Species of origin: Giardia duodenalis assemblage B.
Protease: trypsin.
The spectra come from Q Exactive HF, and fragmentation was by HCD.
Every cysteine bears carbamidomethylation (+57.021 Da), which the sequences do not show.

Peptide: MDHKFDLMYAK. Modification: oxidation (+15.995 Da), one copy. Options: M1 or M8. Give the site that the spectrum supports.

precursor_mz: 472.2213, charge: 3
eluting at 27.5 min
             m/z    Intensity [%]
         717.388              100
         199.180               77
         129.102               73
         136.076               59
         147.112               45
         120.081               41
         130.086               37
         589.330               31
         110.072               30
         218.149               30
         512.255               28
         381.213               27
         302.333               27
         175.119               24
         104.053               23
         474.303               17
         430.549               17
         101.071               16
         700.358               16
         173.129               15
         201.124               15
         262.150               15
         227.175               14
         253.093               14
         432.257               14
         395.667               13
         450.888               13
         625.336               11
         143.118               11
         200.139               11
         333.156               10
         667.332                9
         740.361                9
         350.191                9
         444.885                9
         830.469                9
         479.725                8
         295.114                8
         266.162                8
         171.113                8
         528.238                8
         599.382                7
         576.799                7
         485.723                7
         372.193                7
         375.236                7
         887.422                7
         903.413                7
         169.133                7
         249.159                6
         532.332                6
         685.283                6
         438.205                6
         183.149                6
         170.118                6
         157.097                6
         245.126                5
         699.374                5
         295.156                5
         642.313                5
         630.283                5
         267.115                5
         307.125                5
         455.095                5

Placement on M1 fits b6++ at 395.667, y4 at 512.255 and y5 at 625.336; placement on M8 does not. The location is M1: M[Oxidation]DHKFDLMYAK.

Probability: 0.99
Fragment matches: 129.102 (y1-H2O) | 136.076 (imm Y) | 147.112 (y1) | 120.081 (imm F) | 130.086 (y1-NH3) | 110.072 (imm H) | 218.149 (y2) | 512.255 (y4) | 381.213 (y3) | 104.053 (imm M) | 201.124 (y2-NH3) | 395.667 (b6++) | 450.888 (precursor-CH4SO+++) | 625.336 (y5) | 200.139 (y2-H2O) | 740.361 (y6) | 576.799 (y9++) | 887.422 (y7) | 903.413 (b7)